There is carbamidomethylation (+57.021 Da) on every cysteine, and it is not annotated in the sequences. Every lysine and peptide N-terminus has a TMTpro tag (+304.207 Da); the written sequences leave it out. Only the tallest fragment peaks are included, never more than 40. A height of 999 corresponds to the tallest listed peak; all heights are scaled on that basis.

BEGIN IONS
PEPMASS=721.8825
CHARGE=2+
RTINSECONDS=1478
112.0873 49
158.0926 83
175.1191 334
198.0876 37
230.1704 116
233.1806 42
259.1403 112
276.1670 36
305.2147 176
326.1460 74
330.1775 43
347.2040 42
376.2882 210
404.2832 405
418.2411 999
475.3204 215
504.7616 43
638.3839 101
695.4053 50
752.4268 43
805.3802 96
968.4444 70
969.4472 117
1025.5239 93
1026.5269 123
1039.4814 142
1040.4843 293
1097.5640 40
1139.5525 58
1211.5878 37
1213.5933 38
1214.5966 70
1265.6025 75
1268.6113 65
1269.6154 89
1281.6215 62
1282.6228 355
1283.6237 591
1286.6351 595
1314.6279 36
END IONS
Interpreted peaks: 418.2411 = y4+ | 404.2832 = b1+ | 175.1191 = y1+ | 475.3204 = b2+ | 376.2882 = a1+ | 305.2147 = tag ion | 1039.4814 = y11+ | 259.1403 = y2-NH3+ | 638.3839 = b3+ | 805.3802 = y9+ | 1025.5239 = b8+ | 158.0926 = y1-NH3+ | 968.4444 = y10+ | 695.4053 = b4+ | 112.0873 = imm(R-NH3) | 330.1775 = y3-NH3+ | 752.4268 = b5+ | 347.2040 = y3+ | 276.1670 = y2+
Call: VAYGGTGDAATR, 99%
Modifications: only the fixed ones
Molecular formula: C55[13C]7H100N16[15N]2O21
Calculated monoisotopic mass: 1441.7486 Da
Error: +1.3 ppm
Cleavages seen: 9 of 11
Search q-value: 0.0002
Species: Homo sapiens
Neutral mass: 1441.750 Da
Residues whose order the peaks leave open: T6-D8

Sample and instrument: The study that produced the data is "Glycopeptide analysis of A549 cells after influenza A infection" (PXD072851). Conditions of this sample: organism: Homo sapiens; influenza A virus; strain: A549; material: cells; fraction: F13. For digestion, trypsin was used. Frag. method: HCD.